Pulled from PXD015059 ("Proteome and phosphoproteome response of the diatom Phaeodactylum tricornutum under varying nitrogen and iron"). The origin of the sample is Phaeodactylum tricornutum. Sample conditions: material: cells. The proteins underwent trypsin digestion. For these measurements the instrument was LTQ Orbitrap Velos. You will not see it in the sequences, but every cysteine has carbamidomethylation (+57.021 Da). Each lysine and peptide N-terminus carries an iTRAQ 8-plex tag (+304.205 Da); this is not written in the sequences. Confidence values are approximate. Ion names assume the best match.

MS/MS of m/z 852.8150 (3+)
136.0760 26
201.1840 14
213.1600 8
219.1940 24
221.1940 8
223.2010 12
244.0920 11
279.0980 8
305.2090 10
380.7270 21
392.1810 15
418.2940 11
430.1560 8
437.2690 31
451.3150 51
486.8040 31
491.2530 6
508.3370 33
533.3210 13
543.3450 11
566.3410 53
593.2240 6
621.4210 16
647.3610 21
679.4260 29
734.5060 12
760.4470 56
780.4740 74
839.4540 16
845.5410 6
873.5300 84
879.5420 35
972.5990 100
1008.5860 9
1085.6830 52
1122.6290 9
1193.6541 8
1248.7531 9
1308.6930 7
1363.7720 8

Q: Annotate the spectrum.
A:
451.32	y1 +K
566.34	y2 +D
679.43	y3 +L
780.47	y4 +T
879.54	y5 +V
1008.59	y6 +E
1122.63	y7 +N
1193.65	y8 +A
1308.69	y9 +D
418.29	b1 +L
533.32	b2 +D
647.36	b3 +N
760.45	b4 +L
873.53	b5 +I
972.60	b6 +V
1085.68	b7 +L
1248.75	b8 +Y
1363.77	b9 +D
845.54	a5
213.16	IV internal
244.09	NE internal
279.10	YD internal
392.18	LYD internal
430.16	DANE internal
136.08	immonium Y
305.21	cleaved tag

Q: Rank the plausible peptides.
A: LDNLIVLYDANEVTLDK
Est. probability: 99%